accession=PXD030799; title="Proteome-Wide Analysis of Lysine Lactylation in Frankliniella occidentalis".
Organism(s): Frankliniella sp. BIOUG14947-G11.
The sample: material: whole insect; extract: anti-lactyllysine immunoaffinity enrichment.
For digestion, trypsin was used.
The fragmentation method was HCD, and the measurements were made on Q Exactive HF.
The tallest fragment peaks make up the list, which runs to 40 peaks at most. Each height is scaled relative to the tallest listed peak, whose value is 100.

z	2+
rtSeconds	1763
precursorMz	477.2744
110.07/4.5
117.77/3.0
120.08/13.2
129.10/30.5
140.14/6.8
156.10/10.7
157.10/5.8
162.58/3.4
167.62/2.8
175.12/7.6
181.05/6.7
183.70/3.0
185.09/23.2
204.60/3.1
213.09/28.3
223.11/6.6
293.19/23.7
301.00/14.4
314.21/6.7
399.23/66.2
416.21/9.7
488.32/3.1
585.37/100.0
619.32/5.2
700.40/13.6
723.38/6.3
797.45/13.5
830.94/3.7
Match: GVPDPK[Lactyl]IR
Certainty: probable
Molecular formula: C42H72N12O13
Explained intensity: 76%
Bond coverage: 5 of 7
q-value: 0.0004
Protein: Large ribosomal subunit protein uL16 (LOC113204787, A0A6J1S3U0)
Order not shown by the fragments: G1-V2, K6-I7
Ions assigned: 585.37: y4, 399.23: y6^2, 129.10: a2, 213.09: internal PD, 293.19: y4^2, 185.09: internal PD-CO, 700.40: y5, 797.45: y6, 175.12: y1, 314.21: internal K[Lactyl]I, 157.10: b2, 488.32: y3